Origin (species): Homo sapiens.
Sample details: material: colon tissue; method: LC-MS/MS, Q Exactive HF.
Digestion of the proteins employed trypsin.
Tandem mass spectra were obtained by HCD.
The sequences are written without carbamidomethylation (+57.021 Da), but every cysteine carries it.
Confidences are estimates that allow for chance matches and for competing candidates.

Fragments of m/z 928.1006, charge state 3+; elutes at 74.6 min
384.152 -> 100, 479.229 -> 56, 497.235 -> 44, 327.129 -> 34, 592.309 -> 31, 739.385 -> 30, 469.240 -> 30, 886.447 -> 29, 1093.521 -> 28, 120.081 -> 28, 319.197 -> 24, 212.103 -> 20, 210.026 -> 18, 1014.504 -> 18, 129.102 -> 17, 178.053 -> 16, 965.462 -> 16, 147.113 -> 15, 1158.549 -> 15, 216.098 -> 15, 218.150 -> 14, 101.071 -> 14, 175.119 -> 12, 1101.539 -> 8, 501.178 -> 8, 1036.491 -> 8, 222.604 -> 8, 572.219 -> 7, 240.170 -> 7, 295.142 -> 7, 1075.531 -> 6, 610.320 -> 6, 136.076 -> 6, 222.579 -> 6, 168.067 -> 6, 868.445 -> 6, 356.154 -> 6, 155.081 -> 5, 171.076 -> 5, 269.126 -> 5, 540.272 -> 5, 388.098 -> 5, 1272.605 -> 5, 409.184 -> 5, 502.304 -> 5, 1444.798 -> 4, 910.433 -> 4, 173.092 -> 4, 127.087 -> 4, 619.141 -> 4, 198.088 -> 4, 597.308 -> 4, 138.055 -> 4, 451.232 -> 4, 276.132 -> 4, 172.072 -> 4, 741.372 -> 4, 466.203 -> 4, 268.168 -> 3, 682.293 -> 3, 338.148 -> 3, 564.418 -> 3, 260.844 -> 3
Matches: {"HTGSGILSMAN(deam)AGPNTNGSQFFICTAK": 0.45, "HTGSGILSMANAGPN(deam)TNGSQFFICTAK": 0.35, "HTGSGILSMANAGPNTN(deam)GSQFFICTAK": 0.10}
Positional isomers that this scan does not fully resolve.
What each peak is for the first candidate: 101.071 is Q immonium, 120.081 is F immonium, 129.102 is y(1)-H2O+, 147.113 is y(1)+, 218.150 is y(2)+, 269.126 is GPN internal, 319.197 is y(3)+, 479.229 is y(4)+, 592.309 is y(5)+, 739.385 is y(6)+, 868.445 is y(7)-H2O+, 886.447 is y(7)+, 1014.504 is y(8)+, 1101.539 is y(9)+, 1158.549 is y(10)+, 1272.605 is y(11)+